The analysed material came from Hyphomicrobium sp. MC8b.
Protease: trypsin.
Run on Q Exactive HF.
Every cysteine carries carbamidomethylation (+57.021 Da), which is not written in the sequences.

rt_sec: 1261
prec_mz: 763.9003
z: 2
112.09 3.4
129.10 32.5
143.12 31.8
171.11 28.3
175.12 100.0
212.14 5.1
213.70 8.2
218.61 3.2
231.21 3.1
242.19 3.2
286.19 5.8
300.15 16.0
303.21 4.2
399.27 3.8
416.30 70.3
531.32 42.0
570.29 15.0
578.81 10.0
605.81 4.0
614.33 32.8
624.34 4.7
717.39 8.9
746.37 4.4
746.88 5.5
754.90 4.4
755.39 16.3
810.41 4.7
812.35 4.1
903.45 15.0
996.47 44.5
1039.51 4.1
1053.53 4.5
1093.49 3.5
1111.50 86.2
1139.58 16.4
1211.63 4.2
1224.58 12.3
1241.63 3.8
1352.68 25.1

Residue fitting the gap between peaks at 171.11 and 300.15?
A difference of 129.04 is observed; it matches glutamate (E), residue mass 129.04.

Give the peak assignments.
175.12 (y1); 303.21 (y2); 416.30 (y3); 531.32 (y4); 717.39 (y6); 903.45 (y8); 578.81 (y10++); 614.33 (y11++); 171.11 (b2); 300.15 (b3); 624.34 (b6); 810.41 (b8); 996.47 (b10); 1111.50 (b11); 1224.58 (b12); 1352.68 (b13); 286.19 (y2-NH3); 399.27 (y3-NH3); 1139.58 (y10-NH3); 570.29 (y10-NH3++); 605.81 (y11-NH3++); 1093.49 (b11-H2O); 143.12 (a2); 754.90 (parent-H2O++); 755.39 (parent-NH3++); 242.19 (internal LK); 112.09 (imm(R-NH3))

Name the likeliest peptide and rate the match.
  GIEAPRGEADDLKR (prob. 99%)

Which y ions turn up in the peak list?
y1, y2, y3, y4, y6, y8, y10 and y11.

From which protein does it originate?
Small ribosomal subunit protein uS2 (rpsB, A0A1I7NFZ0, Hyphomicrobium facile), residues 254 to 267; the same sequence is also encoded elsewhere (other genes: 1).

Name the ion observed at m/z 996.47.
The ion observed at m/z 996.47 is b10. It represents the first 10 residues (GIEAPRGEAD), charge 1+.

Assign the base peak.
The signal at m/z 175.12 corresponds to y1, namely the last residue (R), charge 1+.